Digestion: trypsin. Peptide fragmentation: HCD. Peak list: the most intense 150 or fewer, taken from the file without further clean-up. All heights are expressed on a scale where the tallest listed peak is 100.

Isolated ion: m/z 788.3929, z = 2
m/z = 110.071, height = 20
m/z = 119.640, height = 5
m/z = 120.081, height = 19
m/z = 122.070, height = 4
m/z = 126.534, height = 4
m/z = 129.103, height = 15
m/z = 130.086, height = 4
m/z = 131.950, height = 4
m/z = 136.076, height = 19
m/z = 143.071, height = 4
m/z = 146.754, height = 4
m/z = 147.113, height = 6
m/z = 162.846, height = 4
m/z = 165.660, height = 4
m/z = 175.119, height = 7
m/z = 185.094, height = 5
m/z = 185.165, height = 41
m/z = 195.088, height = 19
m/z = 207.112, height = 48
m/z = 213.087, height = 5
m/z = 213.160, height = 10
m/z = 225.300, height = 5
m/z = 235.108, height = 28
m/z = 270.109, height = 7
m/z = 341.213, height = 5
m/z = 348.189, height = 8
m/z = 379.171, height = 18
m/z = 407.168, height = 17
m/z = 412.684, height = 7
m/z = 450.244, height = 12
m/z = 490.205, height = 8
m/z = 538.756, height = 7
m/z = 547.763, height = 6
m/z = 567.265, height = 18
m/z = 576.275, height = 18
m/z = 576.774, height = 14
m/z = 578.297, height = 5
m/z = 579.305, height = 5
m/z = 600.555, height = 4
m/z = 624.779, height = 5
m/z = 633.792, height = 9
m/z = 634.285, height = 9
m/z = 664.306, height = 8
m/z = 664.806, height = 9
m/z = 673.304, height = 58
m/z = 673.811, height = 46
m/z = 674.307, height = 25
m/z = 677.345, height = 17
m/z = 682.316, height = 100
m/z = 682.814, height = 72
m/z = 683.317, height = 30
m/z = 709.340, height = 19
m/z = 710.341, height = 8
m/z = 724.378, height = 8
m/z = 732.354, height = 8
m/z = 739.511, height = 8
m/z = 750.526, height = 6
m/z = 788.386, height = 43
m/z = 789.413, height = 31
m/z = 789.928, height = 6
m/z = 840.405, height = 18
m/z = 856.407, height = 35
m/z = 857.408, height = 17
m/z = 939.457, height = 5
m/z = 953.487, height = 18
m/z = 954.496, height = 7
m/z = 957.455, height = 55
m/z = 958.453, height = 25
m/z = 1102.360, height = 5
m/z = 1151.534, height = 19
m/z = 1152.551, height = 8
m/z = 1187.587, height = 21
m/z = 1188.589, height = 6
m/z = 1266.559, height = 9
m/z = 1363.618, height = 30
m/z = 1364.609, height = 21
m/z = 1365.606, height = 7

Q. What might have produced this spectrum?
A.
* IVPDGHTFMQAGFR (prob. 99%)

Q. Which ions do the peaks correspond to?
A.
175.119,y1
450.244,y4
578.297,y5
709.340,y6
856.407,y7
957.455,y8
547.763,y9^2
1151.534,y10
576.275,y10^2
1266.559,y11
633.792,y11^2
1363.618,y12
682.316,y12^2
213.160,b2
939.457,y8-H2O
538.756,y9-H2O^2
567.265,y10-H2O^2
624.779,y11-H2O^2
673.304,y12-H2O^2
185.165,a2
788.386,parent^2
195.088,int. GH
213.087,int. PD
270.109,int. PDG
407.168,int. PDGH
110.071,immonium H
120.081,immonium F
576.774,y10^2+i
673.811,y12-H2O^2+i
674.307,y12-H2O^2+2i
682.814,y12^2+i
683.317,y12^2+2i
710.341,y6+i
857.408,y7+i
958.453,y8+i
1364.609,y12+i
1365.606,y12+2i